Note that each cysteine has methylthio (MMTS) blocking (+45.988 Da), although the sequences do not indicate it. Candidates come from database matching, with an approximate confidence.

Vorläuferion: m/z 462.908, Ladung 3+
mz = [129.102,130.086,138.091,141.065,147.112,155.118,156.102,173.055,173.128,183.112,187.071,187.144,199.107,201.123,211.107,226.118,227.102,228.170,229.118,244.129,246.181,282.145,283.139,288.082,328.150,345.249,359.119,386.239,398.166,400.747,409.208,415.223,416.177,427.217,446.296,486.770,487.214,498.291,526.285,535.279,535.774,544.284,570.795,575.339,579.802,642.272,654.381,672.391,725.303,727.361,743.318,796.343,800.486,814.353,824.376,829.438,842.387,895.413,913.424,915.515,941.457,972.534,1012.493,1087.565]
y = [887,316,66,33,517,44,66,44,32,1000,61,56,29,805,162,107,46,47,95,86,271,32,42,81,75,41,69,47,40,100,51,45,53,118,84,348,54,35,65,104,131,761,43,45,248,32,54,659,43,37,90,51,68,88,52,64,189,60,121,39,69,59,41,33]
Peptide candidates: {"EVAN[+0.9840]GDKPETVVK": "almost certain, 99%"}
Modified residues: deamidation on N4
Calculated monoisotopic mass: 1385.7038 Da
Explained intensity: 72%
Bonds covered: 11 of 12
Measured neutral mass: 1385.702 Da
Fragment ions: y1-H2O (129.102); y1-NH3 (130.086); y1 (147.112); internal-N[+0.9840]G (173.055); y3 2+ (173.128); internal-AN[+0.9840] (187.071); internal-PE-CO (199.107); a2 (201.123); b2-H2O (211.107); internal-PE (227.102); y2-H2O (228.170); b2 (229.118); internal-DK (244.129); y2 (246.181); b3-H2O (282.145); internal-N[+0.9840]GD (288.082); internal-PET (328.150); y3 (345.249); internal-AN[+0.9840]GD (359.119); y7 2+ (400.747); internal-N[+0.9840]GDK (416.177); internal-PETV (427.217); y4 (446.296); y9 2+ (486.770); internal-PETVV (526.285); y10-H2O 2+ (535.279); y10-NH3 2+ (535.774); y10 2+ (544.284); y11-H2O 2+ (570.795); y5 (575.339); y11 2+ (579.802); y6-H2O (654.381); y6 (672.391); y7 (800.486); y8 (915.515); y9 (972.534); y10 (1087.565)

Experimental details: Biological source: Marchantia polymorpha. Protease used: trypsin. Which instrument and fragmentation? Orbitrap Exploris 480 and HCD.